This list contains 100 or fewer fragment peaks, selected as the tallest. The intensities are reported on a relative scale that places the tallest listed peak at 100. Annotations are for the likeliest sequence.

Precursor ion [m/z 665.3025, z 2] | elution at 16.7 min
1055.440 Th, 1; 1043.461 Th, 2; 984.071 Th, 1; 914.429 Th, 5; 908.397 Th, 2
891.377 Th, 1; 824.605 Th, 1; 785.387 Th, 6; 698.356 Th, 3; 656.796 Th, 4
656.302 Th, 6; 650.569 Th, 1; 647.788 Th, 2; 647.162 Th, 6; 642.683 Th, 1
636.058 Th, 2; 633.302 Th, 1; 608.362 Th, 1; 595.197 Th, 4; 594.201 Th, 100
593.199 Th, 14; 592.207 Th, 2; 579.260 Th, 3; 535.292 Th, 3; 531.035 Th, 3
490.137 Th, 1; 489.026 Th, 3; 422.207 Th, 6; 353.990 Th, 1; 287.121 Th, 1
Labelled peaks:
| m/z | ion |
|---|---|
| 422.207 | y3 |
| 535.292 | y4 |
| 698.356 | y5 |
| 785.387 | y6 |
| 914.429 | y7 |
| 1043.461 | y8 |
| 579.260 | y9^2+ |
| 908.397 | b8 |
| 1055.440 | b9 |
| 891.377 | b8-NH3 |
| 633.302 | precursor-CH4SO^2+ |
| 656.302 | precursor-H2O^2+ |
| 656.796 | precursor-NH3^2+ |
ID: ATNEESYLM[+15.9949]QK - 99%
Theoretical neutral mass: 1328.5918 Da; Mass error: -1.0 ppm; Intensity explained: 23%; Cleavages seen: 8 of 10; Protein match: Putative formate dehydrogenase SAV2309 (SAV2309, Q931G2); Protein positions: 362-372; Measured neutral mass: 1328.590 Da; Order taken from the database: A1-T2, Q10-K11

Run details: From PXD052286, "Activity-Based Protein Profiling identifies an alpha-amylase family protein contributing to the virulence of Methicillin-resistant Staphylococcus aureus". Sample species: Staphylococcus aureus. Conditions of this sample: strain: USA300 JE2; material: cells; medium: tryptic soy agar with 100 mM MgCl2; time: 24 h growth; extract: streptavidin enrichment of probe-labelled proteins. The digestion used trypsin. The measurements used LTQ Orbitrap as the mass spectrometer and CID for fragmentation.